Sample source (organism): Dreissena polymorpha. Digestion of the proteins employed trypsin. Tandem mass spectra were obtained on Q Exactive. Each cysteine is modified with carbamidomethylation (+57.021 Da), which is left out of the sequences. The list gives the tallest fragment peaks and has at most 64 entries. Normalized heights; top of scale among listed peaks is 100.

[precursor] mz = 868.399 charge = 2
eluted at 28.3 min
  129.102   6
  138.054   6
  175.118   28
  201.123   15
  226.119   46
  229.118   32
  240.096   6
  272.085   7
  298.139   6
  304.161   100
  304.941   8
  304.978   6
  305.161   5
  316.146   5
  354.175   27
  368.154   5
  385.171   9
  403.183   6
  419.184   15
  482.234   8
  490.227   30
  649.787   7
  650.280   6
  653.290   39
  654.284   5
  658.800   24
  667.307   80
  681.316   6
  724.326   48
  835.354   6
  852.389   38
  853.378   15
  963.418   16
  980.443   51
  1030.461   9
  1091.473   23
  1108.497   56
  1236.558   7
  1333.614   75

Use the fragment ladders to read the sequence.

Since the precursor at m/z 868.399 has charge 2+, its neutral mass is 1734.783 Da.

With water plus a proton (19.018) as the starting point, the y ladder from the C-terminus reads:
y1 175.118: +156.100 = R
y2 304.161: +129.043 = E
y3 419.184: +115.023 = D
y4 490.227: +71.043 = A
y5 653.290: +163.063 = Y
y6 724.326: +71.036 = A
y7 852.389: +128.063 = Q
y8 980.443: +128.054 = Q
y9 1108.497: +128.054 = Q
y10 1236.558: +128.061 = Q
y11 1333.614: +97.056 = P
Spacing between the final y ion and MH+: 402.18 = a gap that this step does not resolve

b series (read from the N-terminus; start 1.007, a proton):
b2 229.118: +228.111 = perhaps D + L/I, or E + V, or M + P (order unknown)
b3 316.146: +87.028 = S
b4 403.183: +87.037 = S

The steps fix [228.111 Da]SSPQQQQAYADER, where a mass stands for residues that they leave open.

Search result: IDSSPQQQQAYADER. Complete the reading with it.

The gap of 228.111 is ID, calculated 228.111.
Calculated mass 1734.781 Da; observed 1734.783 Da.

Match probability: 99%
Peak annotations: y1 175.12, y2 304.16, y3 419.18, y4 490.23, y5 653.29, y6 724.33, y7 852.39, y8 980.44, y9 1108.50, y10 1236.56, y11 1333.61, y11^2+ 667.31, b2 229.12, b3 316.15, b4 403.18, y7-NH3 835.35, y8-NH3 963.42, y9-NH3 1091.47, y11-NH3^2+ 658.80, b3-H2O 298.14, b4-H2O 385.17, a2 201.12, internal PQ 226.12, internal PQQ 354.18, internal PQQQ 482.23